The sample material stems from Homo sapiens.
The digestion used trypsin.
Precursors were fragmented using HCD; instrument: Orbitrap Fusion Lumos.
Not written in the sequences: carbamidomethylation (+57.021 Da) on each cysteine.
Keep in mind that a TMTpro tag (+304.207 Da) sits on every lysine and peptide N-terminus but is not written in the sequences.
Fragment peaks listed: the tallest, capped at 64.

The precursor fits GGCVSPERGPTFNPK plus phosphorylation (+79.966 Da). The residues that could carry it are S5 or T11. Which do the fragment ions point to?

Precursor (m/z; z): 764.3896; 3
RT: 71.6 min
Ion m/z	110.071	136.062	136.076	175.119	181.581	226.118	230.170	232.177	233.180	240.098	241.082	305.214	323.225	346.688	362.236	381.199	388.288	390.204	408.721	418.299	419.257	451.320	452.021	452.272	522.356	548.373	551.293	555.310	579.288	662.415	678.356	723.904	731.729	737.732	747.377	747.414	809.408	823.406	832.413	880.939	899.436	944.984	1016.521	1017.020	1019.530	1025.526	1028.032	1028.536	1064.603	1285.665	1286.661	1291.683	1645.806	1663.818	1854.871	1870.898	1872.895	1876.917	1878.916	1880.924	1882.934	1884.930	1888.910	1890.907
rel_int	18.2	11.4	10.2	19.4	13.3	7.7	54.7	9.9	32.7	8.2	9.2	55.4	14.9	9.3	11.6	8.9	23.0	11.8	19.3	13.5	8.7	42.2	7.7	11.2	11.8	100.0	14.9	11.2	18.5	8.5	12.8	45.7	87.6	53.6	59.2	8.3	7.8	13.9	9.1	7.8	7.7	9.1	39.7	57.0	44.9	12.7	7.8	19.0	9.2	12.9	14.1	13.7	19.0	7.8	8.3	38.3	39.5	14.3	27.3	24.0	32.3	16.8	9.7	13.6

S5 is the site: GGCVS(+79.97)PERGPTFNPK. Judged by y10^2+ at 723.904 and y7 at 1064.603, the fit is to S5 and not to T11.

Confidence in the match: secure
Fragment matches: y1 at 451.320 | y2 at 548.373 | y3 at 662.415 | y7 at 1064.603 | y10^2+ at 723.904 | y13 at 1872.895 | b1 at 362.236 | b2 at 419.257 | b3 at 579.288 | b4 at 678.356 | b5-H3PO4 at 747.377 | b13-H3PO4 at 1645.806 | b13-H3PO4^2+ at 823.406 | a3 at 551.293 | prec-H3PO4^3+ at 731.729 | cleaved tag at 305.214